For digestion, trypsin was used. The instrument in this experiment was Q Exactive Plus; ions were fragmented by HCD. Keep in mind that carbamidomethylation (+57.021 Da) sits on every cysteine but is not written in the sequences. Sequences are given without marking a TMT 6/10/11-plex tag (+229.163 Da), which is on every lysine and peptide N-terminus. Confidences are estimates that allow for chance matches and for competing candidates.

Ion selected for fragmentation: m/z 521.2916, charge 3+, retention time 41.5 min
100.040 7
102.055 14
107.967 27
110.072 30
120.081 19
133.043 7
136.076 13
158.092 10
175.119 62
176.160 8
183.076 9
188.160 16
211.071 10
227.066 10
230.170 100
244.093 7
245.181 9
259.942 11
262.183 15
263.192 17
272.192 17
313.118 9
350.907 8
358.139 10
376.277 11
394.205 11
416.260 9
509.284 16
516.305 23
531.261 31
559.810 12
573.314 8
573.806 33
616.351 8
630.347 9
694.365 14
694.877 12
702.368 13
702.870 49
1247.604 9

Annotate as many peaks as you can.
- y1, 175.119
- y3, 416.260
- y6++, 516.305
- b3, 531.261
- b5++, 509.284
- b6++, 573.806
- b7++, 630.347
- y1-NH3, 158.092
- int. EKE, 616.351
- Imm-E, 102.055
- tag ion, 230.170

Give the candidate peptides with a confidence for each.
EGN[Deamidated]EKEIQR
Estimated confidence: 95%